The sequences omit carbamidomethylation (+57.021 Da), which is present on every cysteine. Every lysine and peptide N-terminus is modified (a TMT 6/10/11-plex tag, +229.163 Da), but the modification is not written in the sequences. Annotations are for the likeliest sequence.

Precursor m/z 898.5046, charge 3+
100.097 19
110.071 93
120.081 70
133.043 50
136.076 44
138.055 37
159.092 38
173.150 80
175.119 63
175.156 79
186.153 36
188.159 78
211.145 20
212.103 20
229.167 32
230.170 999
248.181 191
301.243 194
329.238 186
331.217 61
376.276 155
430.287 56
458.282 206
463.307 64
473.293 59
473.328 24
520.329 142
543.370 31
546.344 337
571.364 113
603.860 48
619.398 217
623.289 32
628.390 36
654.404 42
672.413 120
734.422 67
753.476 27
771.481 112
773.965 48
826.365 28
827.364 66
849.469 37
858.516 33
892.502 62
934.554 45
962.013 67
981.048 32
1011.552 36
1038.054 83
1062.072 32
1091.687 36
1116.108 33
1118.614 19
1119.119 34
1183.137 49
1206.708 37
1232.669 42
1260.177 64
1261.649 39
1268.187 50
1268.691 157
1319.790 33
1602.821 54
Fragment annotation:
imm(C(cam))	133.043
intact tag	230.170
a1+	301.243
b1+	329.238
y1+	376.276
a2+	430.287
b2+	458.282
y2+	463.307
int DK	473.293
y3+	520.329
a3+	543.370
y6++	546.344
b3+	571.364
y7++	603.860
y4+	619.398
b4-H2O+	654.404
b4+	672.413
y5+	734.422
b5-H2O+	753.476
b5+	771.481
y10++	773.965
b6+	858.516
p-H2O+++	892.502
y13++	962.013
y14++	1011.552
b14++	1038.054
y15++	1062.072
y6+	1091.687
b16++	1116.108
y16++	1118.614
y16++ isotope	1119.119
y17++	1183.137
y7+	1206.708
y8+	1319.790
b12+	1602.821
Assignment: VELTVSCENLLDKDVGSK
How sure: very high
PTMs: only the fixed ones
Molecular formula: C108[13C]12H204N25[15N]3O38S
Monoisotopic mass: 2692.4926 Da
Error: -0.2 ppm
Intensity explained: 71%
Species: Oreochromis niloticus
Order not fixed by the main ion series: C7-E8, N9-L10

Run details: Sampled organism(s): Oreochromis niloticus niloticus. Experimental condition: fraction: 10. Digestion enzyme: trypsin. Fragmentation was carried out by HCD, with Q Exactive as the instrument.